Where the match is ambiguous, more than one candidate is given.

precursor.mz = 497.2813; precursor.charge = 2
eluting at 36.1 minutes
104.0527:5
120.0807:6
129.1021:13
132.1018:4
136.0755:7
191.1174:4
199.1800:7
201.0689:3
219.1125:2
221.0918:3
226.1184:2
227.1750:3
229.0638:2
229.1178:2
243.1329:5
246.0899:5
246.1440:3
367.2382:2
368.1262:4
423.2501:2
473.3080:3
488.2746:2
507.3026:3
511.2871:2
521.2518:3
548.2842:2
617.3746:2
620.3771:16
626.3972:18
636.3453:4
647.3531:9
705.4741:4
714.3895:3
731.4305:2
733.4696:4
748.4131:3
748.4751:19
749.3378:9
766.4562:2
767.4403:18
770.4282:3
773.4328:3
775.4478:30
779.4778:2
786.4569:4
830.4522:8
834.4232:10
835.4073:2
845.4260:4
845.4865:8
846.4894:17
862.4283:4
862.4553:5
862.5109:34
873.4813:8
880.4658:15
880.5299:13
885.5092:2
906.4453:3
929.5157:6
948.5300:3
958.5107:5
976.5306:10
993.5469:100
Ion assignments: y1 +L at 132.1018, y2 +N at 246.1440, y4 +KV at 473.3080, y5 +F at 620.3771, y6 +K at 748.4751, y7 +N at 862.5109, b2 +MN at 246.0899, b4 +KF at 521.2518, b6 +KV at 748.4131, b7 +N at 862.4553, y2-NH3 at 229.1178, y7-NH3 at 845.4865, y7-NH3²⁺ at 423.2501, b2-NH3 at 229.0638, b7-NH3 at 845.4260, p-H2O²⁺ at 488.2746, p at 993.5469, M immonium at 104.0527, F immonium at 120.0807
Best match: MNKFKVNL [secure, 99%]
Chemical formula: C45H76N12O11S
Error: +0.3 ppm
Matched intensity: 44%
Backbone bonds with an ion: 6 of 7
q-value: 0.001
Protein match: DNA polymerase delta subunit 3 (POLD3, Q15054)
Location: 244-251
Measured neutral mass: 992.548 Da
Order not shown by the fragments: K5-V6
Another precursor seems to contribute: YGM[Oxidation]PRQIL (2+), giving b2 at 221.0918, b3 at 368.1262, y5 at 626.3972, b6 at 749.3378, y6 at 773.4328, y7 at 830.4522

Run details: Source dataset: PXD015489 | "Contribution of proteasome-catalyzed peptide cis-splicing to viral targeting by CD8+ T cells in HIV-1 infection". Biological source: Homo sapiens. The study asks whether proteasome-catalyzed peptide cis-splicing generates HLA class I-bound HIV-1 epitopes on infected cells. HLA-I peptides were immunoprecipitated from HIV-1-infected and uninfected human cell lines (C8166 T cells and CD4.221 single HLA allele transfectants) and sequenced de novo by LC-MS/MS to find spliced viral peptides. Data were acquired on peptides that had not been treated with a protease. Acquired on Orbitrap Fusion Lumos.